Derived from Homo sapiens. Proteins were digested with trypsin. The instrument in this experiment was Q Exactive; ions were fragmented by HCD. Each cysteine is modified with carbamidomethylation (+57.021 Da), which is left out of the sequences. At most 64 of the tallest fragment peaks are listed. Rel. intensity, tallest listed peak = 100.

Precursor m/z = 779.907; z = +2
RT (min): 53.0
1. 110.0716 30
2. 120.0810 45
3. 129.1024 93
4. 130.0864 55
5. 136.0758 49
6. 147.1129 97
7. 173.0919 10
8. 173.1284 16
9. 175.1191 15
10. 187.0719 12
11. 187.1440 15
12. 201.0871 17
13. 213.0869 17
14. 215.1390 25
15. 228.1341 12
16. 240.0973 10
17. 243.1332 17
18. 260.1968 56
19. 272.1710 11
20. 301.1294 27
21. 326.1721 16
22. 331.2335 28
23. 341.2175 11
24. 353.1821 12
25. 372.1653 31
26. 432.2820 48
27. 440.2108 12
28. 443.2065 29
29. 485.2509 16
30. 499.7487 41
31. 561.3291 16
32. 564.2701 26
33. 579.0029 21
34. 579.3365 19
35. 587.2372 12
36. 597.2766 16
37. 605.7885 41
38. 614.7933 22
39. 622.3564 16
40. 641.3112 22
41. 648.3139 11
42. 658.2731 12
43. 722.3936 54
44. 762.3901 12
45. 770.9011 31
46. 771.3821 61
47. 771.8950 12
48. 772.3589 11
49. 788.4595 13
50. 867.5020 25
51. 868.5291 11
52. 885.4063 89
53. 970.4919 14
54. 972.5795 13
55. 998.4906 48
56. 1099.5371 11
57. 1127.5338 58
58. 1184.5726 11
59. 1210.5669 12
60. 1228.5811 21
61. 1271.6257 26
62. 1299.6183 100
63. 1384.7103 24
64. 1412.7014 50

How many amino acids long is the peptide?
14 residues long.

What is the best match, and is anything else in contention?
#1 DAERDALNIETAIK: 99%

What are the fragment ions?
147.1129: y1, 260.1968: y2, 331.2335: y3, 432.2820: y4, 561.3291: y5, 972.5795: y9, 622.3564: y11(2+), 722.3936: y13(2+), 187.0719: b2, 587.2372: b5, 658.2731: b6, 885.4063: b8, 443.2065: b8(2+), 998.4906: b9, 499.7487: b9(2+), 1127.5338: b10, 564.2701: b10(2+), 1228.5811: b11, 614.7933: b11(2+), 1299.6183: b12, 1412.7014: b13, 129.1024: y1-18, 130.0864: y1-17, 1210.5669: b11-18, 605.7885: b11-18(2+), 641.3112: b12-18(2+), 970.4919: a9, 1099.5371: a10, 1271.6257: a12, 1384.7103: a13, 770.9011: precursor-18(2+), 173.0919: internal TA, 201.0871: internal AE, 215.1390: internal IE-28, 228.1341: internal LN, 243.1332: internal IE, 341.2175: internal LNI

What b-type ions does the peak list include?
b2, b5, b6, b8, b9, b10, b11, b12 and b13.

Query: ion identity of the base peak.
m/z 1299.6183 is b12: the first 12 residues (DAERDALNIETA), charge 1+.

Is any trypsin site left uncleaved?
Cleavage did not occur after R4; the total is 1.

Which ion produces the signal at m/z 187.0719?
Peak at m/z 187.0719, assigned b2: the first 2 residues (DA), charge 1+.